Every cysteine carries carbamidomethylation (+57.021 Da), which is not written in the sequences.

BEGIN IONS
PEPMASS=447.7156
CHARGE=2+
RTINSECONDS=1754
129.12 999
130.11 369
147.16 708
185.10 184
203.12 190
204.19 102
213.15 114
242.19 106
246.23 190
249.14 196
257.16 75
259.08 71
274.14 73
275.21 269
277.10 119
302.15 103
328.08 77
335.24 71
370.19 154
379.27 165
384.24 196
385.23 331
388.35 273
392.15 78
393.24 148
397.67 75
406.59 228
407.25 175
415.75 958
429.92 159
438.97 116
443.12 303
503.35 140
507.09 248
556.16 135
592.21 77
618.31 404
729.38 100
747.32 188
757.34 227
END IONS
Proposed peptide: M[Oxidation]EDDIKK
Confidence: 99%
Modifications: oxidation on M1
Monoisotopic mass: 893.4164 Da
Precursor error: +0.2 ppm
Intensity explained: 47%
Backbone bonds with an ion: 6 of 6
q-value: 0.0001
Order not shown by the fragments: none
What each peak is:
mz,ion
129.12,y1-18
147.16,y1
249.14,a2
257.16,y2-18
259.08,b2-18
275.21,y2
277.10,b2
370.19,y3-18
388.35,y3
392.15,b3
438.97,precursor-18^2
503.35,y4
507.09,b4
592.21,a5
618.31,y5
729.38,y6-18
747.32,y6

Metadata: Sample source (organism): Salmonella phage SPN3US. Proteolysis was carried out with trypsin. The peptides were measured on Orbitrap Fusion Lumos. The fragment scans are low resolution (about ±0.5 m/z).